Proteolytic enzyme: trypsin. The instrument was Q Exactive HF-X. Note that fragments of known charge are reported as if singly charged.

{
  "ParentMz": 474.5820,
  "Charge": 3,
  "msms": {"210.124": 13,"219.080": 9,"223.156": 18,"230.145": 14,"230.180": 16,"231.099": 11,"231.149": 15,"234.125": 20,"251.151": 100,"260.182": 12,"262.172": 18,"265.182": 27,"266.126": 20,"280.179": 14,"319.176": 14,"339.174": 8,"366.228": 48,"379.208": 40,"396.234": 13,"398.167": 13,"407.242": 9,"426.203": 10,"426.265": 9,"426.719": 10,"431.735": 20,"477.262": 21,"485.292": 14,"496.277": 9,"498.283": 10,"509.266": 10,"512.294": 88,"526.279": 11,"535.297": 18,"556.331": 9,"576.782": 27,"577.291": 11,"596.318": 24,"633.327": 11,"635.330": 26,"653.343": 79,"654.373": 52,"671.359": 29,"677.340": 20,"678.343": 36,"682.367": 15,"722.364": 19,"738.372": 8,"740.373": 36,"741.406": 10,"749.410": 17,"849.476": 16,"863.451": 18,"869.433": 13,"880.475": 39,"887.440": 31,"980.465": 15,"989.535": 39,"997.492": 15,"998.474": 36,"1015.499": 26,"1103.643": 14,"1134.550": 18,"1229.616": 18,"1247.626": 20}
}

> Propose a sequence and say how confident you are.
1. GVLHQFSGTETNK[Label:2H(4)] [very strong]

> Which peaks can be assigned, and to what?
y2 at 265.182, y3 at 366.228, int. LHQ at 379.208, b4 at 407.242, y4-H2O at 477.262, int. LHQF at 526.279, b5 at 535.297, y10 2+ at 576.782, y10 2+ iso1 at 577.291, y5 at 596.318, y11 2+ at 633.327, y6-H2O at 635.330, y6 at 653.343, a6 at 654.373, b6 at 682.367, y7-H2O at 722.364, y7 at 740.373, y8-H2O at 869.433, y8 at 887.440, y9-H2O at 997.492, y9-NH3 at 998.474, y9 at 1015.499, y10-H2O at 1134.550, y11-H2O at 1247.626

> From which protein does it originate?
Adenylate kinase 4, mitochondrial (AK4, P27144), residues 189 to 201.